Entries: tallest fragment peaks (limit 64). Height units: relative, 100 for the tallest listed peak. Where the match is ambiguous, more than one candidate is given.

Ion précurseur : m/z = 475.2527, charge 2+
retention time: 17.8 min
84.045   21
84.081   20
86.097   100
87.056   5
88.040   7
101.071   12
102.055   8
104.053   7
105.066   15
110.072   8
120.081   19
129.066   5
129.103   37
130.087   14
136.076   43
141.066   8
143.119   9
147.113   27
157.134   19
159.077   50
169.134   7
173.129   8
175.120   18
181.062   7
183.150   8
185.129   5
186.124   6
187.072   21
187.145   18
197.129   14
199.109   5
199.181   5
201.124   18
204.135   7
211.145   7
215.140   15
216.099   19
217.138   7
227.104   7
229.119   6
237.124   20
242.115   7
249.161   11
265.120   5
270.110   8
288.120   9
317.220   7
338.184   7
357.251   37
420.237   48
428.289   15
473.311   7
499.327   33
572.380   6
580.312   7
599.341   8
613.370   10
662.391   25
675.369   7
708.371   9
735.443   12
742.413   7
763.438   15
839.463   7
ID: DATYAAPLK [99%]
PTMs: none; Calculated monoisotopic mass: 948.4916 Da; Mass error: -0.8 ppm
Fragment ions:
m/z 86.097: imm. L/I
m/z 159.077: a2
m/z 136.076: imm. Y
m/z 129.103: y1-H2O
m/z 357.251: y3
m/z 499.327: y5
m/z 147.113: y1
m/z 662.391: y6
m/z 187.072: b2
m/z 237.124: internal-TY-CO
m/z 84.081: imm. K-NH3
m/z 763.438: y7
m/z 428.289: y4
m/z 130.087: y1-NH3
m/z 288.120: b3
m/z 270.110: b3-H2O
m/z 183.150: internal-PL-CO
m/z 88.040: a1
m/z 211.145: internal-PL
m/z 265.120: internal-TY
Looks chimeric with: SQYVGVIGK (2+), giving y2 204.135, b2 216.099, y3 317.220, y5 473.311, y6 572.380, y7 735.443

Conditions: Sample details: organism: mouse cecal microbiota; treatment: 100% U-13C glucose labelling; medium: deoxygenated M9 medium with 0.3 g/L sodium thioglycolate; setting: anaerobic incubation. Digest: trypsin. Fragmentation was carried out by HCD, with Orbitrap Fusion Lumos as the instrument.